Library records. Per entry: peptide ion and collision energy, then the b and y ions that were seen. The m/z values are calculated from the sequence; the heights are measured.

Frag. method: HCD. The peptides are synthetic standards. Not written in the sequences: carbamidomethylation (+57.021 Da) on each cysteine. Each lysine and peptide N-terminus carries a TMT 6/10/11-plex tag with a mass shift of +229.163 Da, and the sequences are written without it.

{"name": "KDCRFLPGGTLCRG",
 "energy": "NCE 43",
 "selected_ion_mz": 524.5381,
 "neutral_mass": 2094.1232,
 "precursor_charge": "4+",
 "mz": [232.1404, 294.2177, 340.2004, 351.7312, 389.2233, 392.1711, 409.2029, 426.9179, 431.7465, 459.2689, 478.2760, 497.2832, 505.2551, 509.7970, 530.9658, 583.3312, 587.4281, 606.3028, 639.8733, 663.3243, 697.3450, 702.4550, 720.3458, 745.4211, 795.9449, 817.3985, 862.4857, 930.4825, 1077.5510],
 "i": [13, 21, 60, 99, 17, 27, 11, 10, 25, 6, 11, 15, 27, 15, 12, 6, 8, 10, 8, 26, 52, 11, 66, 12, 7, 100, 6, 9, 6],
 "ann": ["y2", "b1^2", "b4^3", "b2^2", "b5^3", "y3", "y8^2", "b6^3", "b3^2", "b7^3", "b8^3", "b9^3", "y4", "b4^2", "b10^3", "b5^2", "b1", "y5", "b6^2", "y6", "y12^2", "b2", "y7", "b9^2", "b10^2", "y8", "b3", "y9", "y10"]}

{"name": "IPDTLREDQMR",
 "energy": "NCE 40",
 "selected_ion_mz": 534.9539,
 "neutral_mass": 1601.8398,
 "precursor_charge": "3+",
 "mz": [175.1190, 306.1594, 343.2543, 417.6980, 434.2180, 440.3070, 463.2870, 474.2400, 524.7639, 527.8083, 549.2449, 555.3340, 582.2773, 585.3218, 630.8037, 649.3511, 656.3817, 678.2875, 714.8713, 769.4657],
 "i": [55, 8, 86, 4, 58, 2, 6, 6, 100, 3, 16, 76, 2, 49, 35, 12, 21, 24, 6, 3],
 "ann": ["y1", "y2", "b1", "y6^2", "y3", "b2", "b6^2", "y7^2", "y8^2", "b7^2", "y4", "b3", "y9^2", "b8^2", "y10^2", "b9^2", "b4", "y5", "b10^2", "b5"]}

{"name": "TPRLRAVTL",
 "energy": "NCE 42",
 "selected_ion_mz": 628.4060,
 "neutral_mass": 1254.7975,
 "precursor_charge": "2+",
 "mz": [132.1019, 233.1496, 331.2179, 332.2180, 349.2315, 427.2821, 462.8007, 463.3007, 512.3349, 559.3562, 562.8587, 584.3718, 672.4403, 697.4558, 925.5942],
 "i": [19, 53, 100, 18, 10, 40, 19, 45, 23, 19, 54, 18, 23, 11, 31],
 "ann": ["y1", "y2", "b1", "y3", "b4^2", "b5^2", "b6^2", "y8^2", "b7^2", "y5", "b8^2", "b3", "y6", "b4", "y8"]}

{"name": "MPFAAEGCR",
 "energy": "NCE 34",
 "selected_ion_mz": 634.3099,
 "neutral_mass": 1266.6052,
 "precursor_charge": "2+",
 "mz": [175.1190, 335.1496, 361.2107, 392.1711, 454.2082, 458.2635, 521.2137, 592.2508, 605.3318, 663.2879, 676.3690, 747.4061, 810.3563, 876.4487, 907.4091, 933.4702, 1093.5009],
 "i": [17, 1, 91, 33, 5, 3, 3, 6, 7, 9, 15, 13, 6, 18, 100, 6, 5],
 "ann": ["y1", "y2", "b1", "y3", "y8^2", "b2", "y4", "y5", "b3", "y6", "b4", "b5", "y7", "b6", "y8", "b7", "b8"]}

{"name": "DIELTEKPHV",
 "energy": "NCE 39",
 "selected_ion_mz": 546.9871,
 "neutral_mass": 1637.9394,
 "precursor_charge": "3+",
 "mz": [118.0863, 255.1452, 345.1971, 352.1979, 355.2315, 419.7528, 458.2812, 470.2767, 526.8187, 587.3238, 644.3817, 692.9080, 700.4079, 709.4558, 761.4375, 801.4556, 838.4984, 930.4982, 939.5461],
 "i": [1, 95, 48, 64, 3, 2, 39, 3, 2, 85, 100, 3, 26, 4, 1, 11, 2, 15, 3],
 "ann": ["y1", "y2", "b1", "y3", "y4^2", "y5^2", "b2", "y6^2", "y7^2", "b3", "b7^2", "b8^2", "b4", "y4", "b9^2", "b5", "y5", "b6", "y6"]}

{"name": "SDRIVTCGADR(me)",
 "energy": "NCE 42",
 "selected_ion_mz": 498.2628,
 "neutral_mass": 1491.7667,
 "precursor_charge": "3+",
 "mz": [189.1346, 294.6688, 296.6290, 304.1616, 317.2022, 351.2108, 375.1987, 400.7450, 432.2292, 451.2689, 531.2797, 559.7949, 588.7932, 592.2508, 595.3135, 652.8270, 693.2985, 792.3669, 905.4509],
 "i": [100, 26, 3, 6, 11, 3, 5, 3, 49, 5, 26, 16, 2, 25, 6, 22, 43, 21, 9],
 "ann": ["y1", "b3^2", "y5^2", "y2", "b1", "b4^2", "y3", "b5^2", "b2", "b6^2", "y9^2", "b8^2", "y10^2", "y5", "b9^2", "b10^2", "y6", "y7", "y8"]}

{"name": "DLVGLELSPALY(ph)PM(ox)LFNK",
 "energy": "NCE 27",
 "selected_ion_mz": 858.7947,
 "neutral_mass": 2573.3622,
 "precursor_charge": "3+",
 "mz": [376.2757, 490.3187, 497.7833, 619.2981, 637.3871, 675.8401, 727.4551, 750.4711, 759.8851, 803.4011, 856.4977, 897.5065, 969.5818, 994.5593, 1056.6139, 1224.7037, 1237.5890, 1337.7878, 1518.7629, 1580.8174],
 "i": [20, 13, 100, 12, 18, 8, 16, 9, 76, 11, 24, 6, 20, 68, 73, 20, 8, 5, 4, 19],
 "ann": ["y1", "y2", "y6^2", "y7^2", "y3", "y8^2", "b5", "y4", "y10^2", "y11^2", "b6", "y5", "b7", "y6", "b8", "b10", "y7", "b11", "y10", "b12"]}